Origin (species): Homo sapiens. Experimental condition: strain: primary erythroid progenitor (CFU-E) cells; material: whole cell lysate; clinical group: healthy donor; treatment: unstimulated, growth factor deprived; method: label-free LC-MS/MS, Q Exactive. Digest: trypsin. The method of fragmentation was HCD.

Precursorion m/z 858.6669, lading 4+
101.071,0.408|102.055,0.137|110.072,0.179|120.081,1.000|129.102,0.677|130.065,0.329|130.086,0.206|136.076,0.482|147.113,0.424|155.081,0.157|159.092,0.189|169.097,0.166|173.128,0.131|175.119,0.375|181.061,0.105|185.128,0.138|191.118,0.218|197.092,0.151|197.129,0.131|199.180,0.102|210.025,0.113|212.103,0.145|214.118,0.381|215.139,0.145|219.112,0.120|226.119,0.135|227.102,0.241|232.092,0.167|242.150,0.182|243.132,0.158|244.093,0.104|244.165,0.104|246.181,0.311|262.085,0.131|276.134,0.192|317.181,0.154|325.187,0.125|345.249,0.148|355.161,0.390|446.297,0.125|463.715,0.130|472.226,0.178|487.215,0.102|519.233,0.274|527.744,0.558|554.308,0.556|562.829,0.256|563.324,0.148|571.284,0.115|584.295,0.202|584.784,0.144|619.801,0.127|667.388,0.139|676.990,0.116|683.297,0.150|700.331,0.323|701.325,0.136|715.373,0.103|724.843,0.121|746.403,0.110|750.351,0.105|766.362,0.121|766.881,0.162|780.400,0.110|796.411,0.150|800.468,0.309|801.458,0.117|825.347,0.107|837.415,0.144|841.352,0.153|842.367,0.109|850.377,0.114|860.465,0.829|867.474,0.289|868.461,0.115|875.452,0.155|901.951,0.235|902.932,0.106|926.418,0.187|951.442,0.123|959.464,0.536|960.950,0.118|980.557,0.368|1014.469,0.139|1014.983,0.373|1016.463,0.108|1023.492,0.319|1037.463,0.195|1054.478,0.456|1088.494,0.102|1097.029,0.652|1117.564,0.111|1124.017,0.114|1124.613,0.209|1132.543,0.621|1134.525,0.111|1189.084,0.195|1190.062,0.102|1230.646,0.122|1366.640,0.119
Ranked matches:
  VNDNKEPEQIAFQDEDEAQLNKENWTVVK with an M+1 precursor, probability 90%
PTMs: none | Source protein: Chromatin assembly factor 1 subunit B (CHAF1B, Q13112) | Protein's organism: Homo sapiens | Observed mass: 3430.638 Da (M+1 peak) | Stretches of unproven order: V1-N2, D3-K5, P7-E8, E15-K22, E23-W25
Fragment matches:
m/z 147.113: y1+
m/z 246.181: y2+
m/z 345.249: y3+
m/z 173.128: y3++
m/z 446.297: y4+
m/z 875.452: y7+
m/z 901.951: y15++
m/z 959.464: y16++
m/z 1023.492: y17++
m/z 1097.029: y18++
m/z 1132.543: y19++
m/z 1189.084: y20++
m/z 214.118: b2+
m/z 571.284: b5+
m/z 700.331: b6+
m/z 926.418: b8+
m/z 463.715: b8++
m/z 1054.478: b9+
m/z 527.744: b9++
m/z 619.801: b11++
m/z 129.102: y1-H2O+
m/z 130.086: y1-NH3+
m/z 215.139: y4-NH3++
m/z 1014.983: y17-NH3++
m/z 197.092: b2-NH3+
m/z 683.297: b6-NH3+
m/z 1037.463: b9-NH3+
m/z 519.233: b9-NH3++
m/z 185.128: int IA
m/z 191.118: int AF-CO
m/z 219.112: int AF
m/z 227.102: int EP
m/z 242.150: int QI
m/z 244.093: int QD
m/z 276.134: int FQ
m/z 355.161: int PEQ
m/z 487.215: int DNKE
m/z 101.071: Q immonium
m/z 102.055: E immonium
m/z 120.081: F immonium
m/z 159.092: W immonium